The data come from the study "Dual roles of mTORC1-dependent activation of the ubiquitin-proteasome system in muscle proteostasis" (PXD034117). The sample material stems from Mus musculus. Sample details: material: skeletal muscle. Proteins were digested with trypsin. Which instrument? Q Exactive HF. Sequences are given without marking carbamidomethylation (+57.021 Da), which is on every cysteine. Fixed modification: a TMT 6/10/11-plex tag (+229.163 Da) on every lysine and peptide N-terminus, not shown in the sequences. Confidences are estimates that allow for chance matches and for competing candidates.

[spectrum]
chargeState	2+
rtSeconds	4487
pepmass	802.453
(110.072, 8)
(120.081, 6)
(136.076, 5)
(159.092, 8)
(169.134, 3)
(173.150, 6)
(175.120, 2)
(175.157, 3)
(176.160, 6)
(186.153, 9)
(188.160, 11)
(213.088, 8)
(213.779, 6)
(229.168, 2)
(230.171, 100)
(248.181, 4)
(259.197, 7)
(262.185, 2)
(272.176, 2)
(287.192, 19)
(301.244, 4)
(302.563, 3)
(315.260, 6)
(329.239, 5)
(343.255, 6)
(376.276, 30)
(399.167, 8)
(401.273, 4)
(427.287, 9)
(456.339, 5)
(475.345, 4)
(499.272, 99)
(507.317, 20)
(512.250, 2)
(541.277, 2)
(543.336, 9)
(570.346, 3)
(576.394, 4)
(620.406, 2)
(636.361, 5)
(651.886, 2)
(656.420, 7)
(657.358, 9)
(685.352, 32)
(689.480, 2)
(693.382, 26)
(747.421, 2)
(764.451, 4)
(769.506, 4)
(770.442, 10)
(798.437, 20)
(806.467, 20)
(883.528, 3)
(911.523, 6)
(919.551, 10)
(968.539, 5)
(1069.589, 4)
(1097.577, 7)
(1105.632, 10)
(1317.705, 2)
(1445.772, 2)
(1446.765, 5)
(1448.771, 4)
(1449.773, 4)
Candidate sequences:
- GPDWILGEMK (99%)
Modifications: only the fixed ones; Calculated mass: 1602.8845 Da; Explained intensity: 73%; Protein: NADH dehydrogenase [ubiquinone] flavoprotein 1, mitochondrial (Ndufv1, Q91YT0); Position in protein: 72-81; Taxon: Mus musculus; Precursor neutral mass: 1602.891 Da; Order not shown by the fragments: P2-D3
Ions assigned: {"y1": 376.276, "y2": 507.317, "y3": 636.361, "y4": 693.382, "y5": 806.467, "y6": 919.551, "y7": 1105.632, "y9": 1317.705, "b1": 287.192, "b3": 499.272, "b4": 685.352, "b5": 798.437, "b6": 911.523, "b7": 968.539, "b8": 1097.577, "a1": 259.197, "a4": 657.358, "a5": 770.442, "a6": 883.528, "a8": 1069.589, "int(PD)": 213.088, "int(PDW)": 399.167, "int(PDWI)": 512.250, "immonium W": 159.092, "cleaved tag": 230.171}